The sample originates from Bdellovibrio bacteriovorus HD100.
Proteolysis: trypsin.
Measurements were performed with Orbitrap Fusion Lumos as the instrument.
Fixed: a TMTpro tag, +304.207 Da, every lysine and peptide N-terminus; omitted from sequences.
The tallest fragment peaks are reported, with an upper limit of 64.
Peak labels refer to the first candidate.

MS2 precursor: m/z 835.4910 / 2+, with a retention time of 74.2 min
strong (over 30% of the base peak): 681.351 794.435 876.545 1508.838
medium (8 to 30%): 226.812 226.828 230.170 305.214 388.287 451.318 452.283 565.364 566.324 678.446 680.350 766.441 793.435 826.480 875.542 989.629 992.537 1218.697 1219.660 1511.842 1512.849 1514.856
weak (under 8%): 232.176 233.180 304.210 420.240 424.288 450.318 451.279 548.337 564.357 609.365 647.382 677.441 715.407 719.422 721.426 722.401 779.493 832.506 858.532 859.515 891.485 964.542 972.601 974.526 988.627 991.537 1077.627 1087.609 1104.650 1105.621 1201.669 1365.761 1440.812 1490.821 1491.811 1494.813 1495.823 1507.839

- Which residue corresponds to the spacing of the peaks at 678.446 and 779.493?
  The gap is 101.047, which matches threonine (T), residue mass 101.048.

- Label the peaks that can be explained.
  y1 = 451.318, y2 = 565.364, y3 = 678.446, y4 = 779.493, y5 = 876.545, y6 = 989.629, y7 = 1104.650, y8 = 1218.697, b1 = 452.283, b2 = 566.324, b3 = 681.351, b4 = 794.435, b5 = 891.485, b6 = 992.537, b7 = 1105.621, b8 = 1219.660, y2-NH3 = 548.337, y5-H2O = 858.532, y5-NH3 = 859.515, y6-NH3 = 972.601, b6-H2O = 974.526, b7-H2O = 1087.609, a1 = 424.288, a4 = 766.441, a6 = 964.542, a7 = 1077.627, p-H2O^2 = 826.480, cleaved tag = 305.214

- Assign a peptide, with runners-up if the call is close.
  1. FNDLPTLNK, confident, 99%

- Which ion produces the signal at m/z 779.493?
  For m/z 779.493, the assignment is y4: the last 4 residues (TLNK), charge 1+.

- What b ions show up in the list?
  b1, b2, b3, b4, b5, b6, b7 and b8.

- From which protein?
  2-oxoadipate dioxygenase/decarboxylase (Bd2420, Q6MKH3), residues 175 to 183.

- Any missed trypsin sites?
  No missed sites.